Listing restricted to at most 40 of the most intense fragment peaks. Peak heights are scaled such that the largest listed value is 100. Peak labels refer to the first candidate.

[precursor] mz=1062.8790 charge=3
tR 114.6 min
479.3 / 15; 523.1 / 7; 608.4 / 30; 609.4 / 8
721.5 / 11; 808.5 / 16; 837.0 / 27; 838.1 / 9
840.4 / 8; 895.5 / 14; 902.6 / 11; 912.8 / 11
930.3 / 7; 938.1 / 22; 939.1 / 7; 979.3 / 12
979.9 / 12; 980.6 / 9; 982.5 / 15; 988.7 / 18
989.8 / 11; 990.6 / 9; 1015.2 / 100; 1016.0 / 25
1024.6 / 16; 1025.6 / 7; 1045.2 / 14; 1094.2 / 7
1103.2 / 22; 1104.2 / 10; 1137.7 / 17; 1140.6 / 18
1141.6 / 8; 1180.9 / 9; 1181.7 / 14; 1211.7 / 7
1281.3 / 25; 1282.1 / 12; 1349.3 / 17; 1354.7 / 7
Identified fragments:
- b11++, 837.0
- b4, 840.4
- b12++, 902.6
- b13++, 938.1
- b14++, 988.7
- b6 or y16++, 1024.6
- y9, 1211.7
First choice: [+304.2071]-LC[+57.0215]YVALDFEQEMATVASSSSLEK[+304.2071] [60%]

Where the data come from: The sample comes from Homo sapiens. Experimental condition: material: retina (macular punch inferior to fovea); mixed in multiplex: post-mortem interval 12 h and 18 h, 7 donors; fraction: high pH fraction 30% acetonitrile. Peptides were generated by digestion with trypsin. The mass spectrometer used was Orbitrap Eclipse, with CID as the fragmentation method. MS2 resolution: low (0.5 m/z tolerance).